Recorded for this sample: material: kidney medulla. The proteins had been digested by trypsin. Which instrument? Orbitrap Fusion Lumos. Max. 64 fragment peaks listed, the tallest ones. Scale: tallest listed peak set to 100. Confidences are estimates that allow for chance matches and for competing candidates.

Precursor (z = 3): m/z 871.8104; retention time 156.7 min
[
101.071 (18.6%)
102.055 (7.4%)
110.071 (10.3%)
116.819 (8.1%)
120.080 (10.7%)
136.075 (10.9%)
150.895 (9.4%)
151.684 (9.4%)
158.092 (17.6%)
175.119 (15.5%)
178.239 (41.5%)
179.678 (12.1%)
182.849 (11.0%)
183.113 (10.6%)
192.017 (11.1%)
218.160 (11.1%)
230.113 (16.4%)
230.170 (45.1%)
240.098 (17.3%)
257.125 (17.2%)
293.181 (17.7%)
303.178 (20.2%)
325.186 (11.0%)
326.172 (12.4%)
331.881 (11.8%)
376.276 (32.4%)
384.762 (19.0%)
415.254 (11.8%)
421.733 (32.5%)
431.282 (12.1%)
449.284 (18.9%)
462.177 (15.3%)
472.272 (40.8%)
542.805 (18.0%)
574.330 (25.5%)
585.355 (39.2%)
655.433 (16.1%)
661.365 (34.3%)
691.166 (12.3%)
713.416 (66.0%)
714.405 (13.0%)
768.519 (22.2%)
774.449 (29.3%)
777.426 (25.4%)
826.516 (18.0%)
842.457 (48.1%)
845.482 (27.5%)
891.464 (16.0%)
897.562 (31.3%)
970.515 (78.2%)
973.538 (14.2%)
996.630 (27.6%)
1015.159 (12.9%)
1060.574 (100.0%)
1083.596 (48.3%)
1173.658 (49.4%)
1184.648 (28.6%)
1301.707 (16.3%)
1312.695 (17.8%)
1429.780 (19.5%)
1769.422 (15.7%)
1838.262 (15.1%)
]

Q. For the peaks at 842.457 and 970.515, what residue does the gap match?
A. Difference 128.058, in line with glutamine (Q) (residue mass 128.059).

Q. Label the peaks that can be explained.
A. y1 +R at 175.119 | y3 +AG at 303.178 | y6 +SAI at 574.330 | y7 +S at 661.365 | y8 +L at 774.449 | y9 +A at 845.482 | y10 +Q at 973.538 | y11 +S at 1060.574 | y12 +L at 1173.658 | y13 +Q at 1301.707 | y14 +Q at 1429.780 | b3 +(+229.16)-GGQ at 472.272 | b4 +L at 585.355 | b5 +Q at 713.416 | b6 +E at 842.457 | b7 +Q at 970.515 | b8 +L at 1083.596 | b9 +T at 1184.648 | b10 +Q at 1312.695 | y1-17 at 158.092 | int. TQ at 230.113 | int. QQ at 257.125 | Imm-Q at 101.071 | Imm-E at 102.055 | intact tag at 230.170

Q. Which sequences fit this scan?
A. (+229.16)-GGQLQEQLTQQLSQALSSAIAGR - almost certain, 99%

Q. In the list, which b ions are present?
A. b3, b4, b5, b6, b7, b8, b9 and b10.

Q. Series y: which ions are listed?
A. y1, y3, y6, y7, y8, y9, y10, y11, y12, y13 and y14.